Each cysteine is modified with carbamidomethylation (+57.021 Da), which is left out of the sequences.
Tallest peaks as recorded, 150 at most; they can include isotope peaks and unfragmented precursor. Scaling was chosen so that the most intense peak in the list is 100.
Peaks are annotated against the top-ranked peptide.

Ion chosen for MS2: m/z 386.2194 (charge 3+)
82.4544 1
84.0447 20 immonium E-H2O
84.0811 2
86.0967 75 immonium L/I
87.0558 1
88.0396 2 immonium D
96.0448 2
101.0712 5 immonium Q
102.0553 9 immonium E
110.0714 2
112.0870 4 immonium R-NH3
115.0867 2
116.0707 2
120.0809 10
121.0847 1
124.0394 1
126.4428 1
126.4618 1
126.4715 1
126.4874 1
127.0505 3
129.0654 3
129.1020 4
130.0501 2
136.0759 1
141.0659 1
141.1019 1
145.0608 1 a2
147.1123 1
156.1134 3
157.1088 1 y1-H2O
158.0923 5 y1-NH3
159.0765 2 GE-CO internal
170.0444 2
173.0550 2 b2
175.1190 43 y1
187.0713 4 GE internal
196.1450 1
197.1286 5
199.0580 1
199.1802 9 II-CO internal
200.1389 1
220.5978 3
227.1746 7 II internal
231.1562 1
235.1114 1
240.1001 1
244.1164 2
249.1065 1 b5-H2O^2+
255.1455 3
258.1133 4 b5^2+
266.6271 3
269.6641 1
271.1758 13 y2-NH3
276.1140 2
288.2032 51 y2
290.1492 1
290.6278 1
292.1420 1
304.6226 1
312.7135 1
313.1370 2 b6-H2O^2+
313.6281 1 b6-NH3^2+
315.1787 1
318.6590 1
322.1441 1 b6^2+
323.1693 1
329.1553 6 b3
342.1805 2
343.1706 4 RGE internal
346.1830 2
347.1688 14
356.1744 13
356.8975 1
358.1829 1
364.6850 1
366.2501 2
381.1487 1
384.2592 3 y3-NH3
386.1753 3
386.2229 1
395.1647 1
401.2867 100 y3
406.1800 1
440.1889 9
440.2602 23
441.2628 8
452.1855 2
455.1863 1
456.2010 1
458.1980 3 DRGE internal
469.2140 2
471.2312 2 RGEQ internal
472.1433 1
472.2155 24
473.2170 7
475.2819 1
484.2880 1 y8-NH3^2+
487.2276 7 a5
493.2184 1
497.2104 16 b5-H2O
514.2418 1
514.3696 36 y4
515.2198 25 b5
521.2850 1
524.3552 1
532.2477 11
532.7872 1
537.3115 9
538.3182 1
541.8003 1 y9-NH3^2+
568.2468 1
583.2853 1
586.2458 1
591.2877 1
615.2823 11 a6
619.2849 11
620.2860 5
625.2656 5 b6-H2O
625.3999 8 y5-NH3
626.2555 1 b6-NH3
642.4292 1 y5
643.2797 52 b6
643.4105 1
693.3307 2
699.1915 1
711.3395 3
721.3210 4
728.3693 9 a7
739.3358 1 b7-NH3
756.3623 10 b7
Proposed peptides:
1. GDRGEQIILR (0.99)
Modifications: none | Share of listed intensity explained: 69% | Cleavages seen: 7 of 9 | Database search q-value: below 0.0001 | Neutral mass: 1155.636 Da | Residues the ladder does not order: G1-D2, G4-E5

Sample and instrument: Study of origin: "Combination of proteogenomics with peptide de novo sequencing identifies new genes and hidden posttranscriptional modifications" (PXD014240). The sample comes from Sordaria macrospora. Sample details: strain: R19027 (wild type); genotype: wild type; genome: PRJNA391581; material: mycelium; time: 7 days; medium: BMM liquid medium; method: trypsin digestion, pH 8. Proteins were digested with trypsin.